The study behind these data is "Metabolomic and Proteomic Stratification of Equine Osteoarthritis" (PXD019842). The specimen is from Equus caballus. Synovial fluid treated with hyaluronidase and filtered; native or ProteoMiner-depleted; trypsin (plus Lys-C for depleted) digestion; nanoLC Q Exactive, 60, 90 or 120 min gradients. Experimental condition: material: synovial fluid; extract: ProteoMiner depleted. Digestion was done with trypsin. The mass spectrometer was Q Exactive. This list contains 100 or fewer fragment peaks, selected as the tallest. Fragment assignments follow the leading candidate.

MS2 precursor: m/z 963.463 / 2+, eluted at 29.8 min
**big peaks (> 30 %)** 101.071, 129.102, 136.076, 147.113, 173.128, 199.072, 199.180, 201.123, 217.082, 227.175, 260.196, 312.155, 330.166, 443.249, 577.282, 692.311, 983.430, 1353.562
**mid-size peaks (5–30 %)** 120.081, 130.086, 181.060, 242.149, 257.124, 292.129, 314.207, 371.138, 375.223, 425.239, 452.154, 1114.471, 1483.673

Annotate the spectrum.
147.113 is y1 | 260.196 is y2 | 375.223 is y3 | 577.282 is y5 | 692.311 is y6 | 983.430 is y8 | 1114.471 is y9 | 1483.673 is y12 | 217.082 is b2 | 330.166 is b3 | 443.249 is b4 | 129.102 is y1-H2O | 130.086 is y1-NH3 | 1353.562 is y11-NH3 | 199.072 is b2-H2O | 312.155 is b3-H2O | 425.239 is b4-H2O | 173.128 is SL-CO internal | 199.180 is LL-CO internal | 201.123 is SL internal | 227.175 is LL internal | 242.149 is LQ internal | 257.124 is QQ internal | 292.129 is YQ internal | 314.207 is SLL internal | 101.071 is Imm-Q | 136.076 is Imm-Y

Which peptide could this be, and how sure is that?
ESLLLQQMYQDSDDLK, probability 99%